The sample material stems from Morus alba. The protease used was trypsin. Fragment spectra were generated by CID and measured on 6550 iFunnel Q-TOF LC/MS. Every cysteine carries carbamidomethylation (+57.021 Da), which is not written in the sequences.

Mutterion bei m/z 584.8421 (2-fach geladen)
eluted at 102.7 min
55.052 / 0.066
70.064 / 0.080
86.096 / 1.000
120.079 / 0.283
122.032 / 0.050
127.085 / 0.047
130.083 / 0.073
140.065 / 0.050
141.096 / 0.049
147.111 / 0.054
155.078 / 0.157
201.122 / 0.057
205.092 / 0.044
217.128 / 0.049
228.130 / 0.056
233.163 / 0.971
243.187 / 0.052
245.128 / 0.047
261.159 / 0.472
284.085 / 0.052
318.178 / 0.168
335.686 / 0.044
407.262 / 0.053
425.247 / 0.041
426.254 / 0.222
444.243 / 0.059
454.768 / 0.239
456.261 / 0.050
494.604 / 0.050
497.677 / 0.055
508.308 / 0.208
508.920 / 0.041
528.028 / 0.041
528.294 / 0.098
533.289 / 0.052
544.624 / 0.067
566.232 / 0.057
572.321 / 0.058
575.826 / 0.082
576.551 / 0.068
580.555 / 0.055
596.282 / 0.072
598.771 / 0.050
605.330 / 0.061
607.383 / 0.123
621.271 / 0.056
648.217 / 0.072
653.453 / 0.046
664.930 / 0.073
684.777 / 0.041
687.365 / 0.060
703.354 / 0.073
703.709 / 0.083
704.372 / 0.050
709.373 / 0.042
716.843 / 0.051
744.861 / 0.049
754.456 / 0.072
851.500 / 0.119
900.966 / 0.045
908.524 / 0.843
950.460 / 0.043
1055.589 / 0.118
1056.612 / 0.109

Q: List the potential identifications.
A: LFGPFVTFLK
Probability correct: 99%

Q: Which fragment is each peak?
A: 147.111 is y_1, 407.262 is y_3, 508.308 is y_4, 607.383 is y_5, 754.456 is y_6, 851.500 is y_7, 426.254 is y_7^2+, 908.524 is y_8, 454.768 is y_8^2+, 1055.589 is y_9, 528.294 is y_9^2+, 261.159 is b_2, 318.178 is b_3, 233.163 is a_2, 575.826 is prec-18^2+, 201.122 is internal VT, 245.128 is internal PF, 70.064 is imm P, 86.096 is imm L/I, 120.079 is imm F